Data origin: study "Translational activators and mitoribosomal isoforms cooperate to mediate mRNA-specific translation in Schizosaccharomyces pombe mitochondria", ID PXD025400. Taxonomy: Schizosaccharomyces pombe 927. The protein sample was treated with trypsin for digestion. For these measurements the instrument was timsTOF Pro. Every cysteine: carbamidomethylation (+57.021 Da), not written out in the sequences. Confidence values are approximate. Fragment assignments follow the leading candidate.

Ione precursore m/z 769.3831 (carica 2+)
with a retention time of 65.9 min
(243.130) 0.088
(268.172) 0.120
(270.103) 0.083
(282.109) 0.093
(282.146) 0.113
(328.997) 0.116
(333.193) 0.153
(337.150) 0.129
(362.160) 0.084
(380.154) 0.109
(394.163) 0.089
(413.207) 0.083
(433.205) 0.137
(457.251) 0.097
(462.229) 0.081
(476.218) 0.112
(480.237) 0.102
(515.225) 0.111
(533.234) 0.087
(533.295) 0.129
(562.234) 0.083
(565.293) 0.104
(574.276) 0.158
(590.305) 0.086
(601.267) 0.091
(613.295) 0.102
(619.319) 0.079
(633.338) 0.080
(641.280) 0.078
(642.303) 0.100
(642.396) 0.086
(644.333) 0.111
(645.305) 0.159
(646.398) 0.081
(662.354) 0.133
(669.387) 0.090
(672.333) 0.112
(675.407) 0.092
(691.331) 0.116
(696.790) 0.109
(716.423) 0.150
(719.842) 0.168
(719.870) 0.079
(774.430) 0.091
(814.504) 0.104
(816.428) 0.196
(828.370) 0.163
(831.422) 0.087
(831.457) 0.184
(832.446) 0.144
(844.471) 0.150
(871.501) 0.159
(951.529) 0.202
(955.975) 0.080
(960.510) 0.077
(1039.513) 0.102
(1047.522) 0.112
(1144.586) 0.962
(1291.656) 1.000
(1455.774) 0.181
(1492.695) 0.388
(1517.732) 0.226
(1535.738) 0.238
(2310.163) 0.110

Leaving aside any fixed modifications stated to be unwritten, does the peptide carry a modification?
Yes, it bears oxidation on M2.

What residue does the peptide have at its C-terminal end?
Lysine, K.

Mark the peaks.
533.30 y5
774.43 y7
831.46 y8
960.51 y9
1047.52 y10
1144.59 y11
1291.66 y12
719.84 y13 2+
644.33 y6-NH3

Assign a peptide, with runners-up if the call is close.
VM[Oxidation]FPSEGIQTDGIK
Chance of being right: 99%

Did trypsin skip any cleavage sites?
None were missed.

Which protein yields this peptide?
Fatty acid synthase subunit alpha (fas2, Q10289), residues 1583 to 1596.

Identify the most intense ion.
Ion y12 is the peak at m/z 1291.656: the last 12 residues (FPSEGIQTDGIK), charge 1+.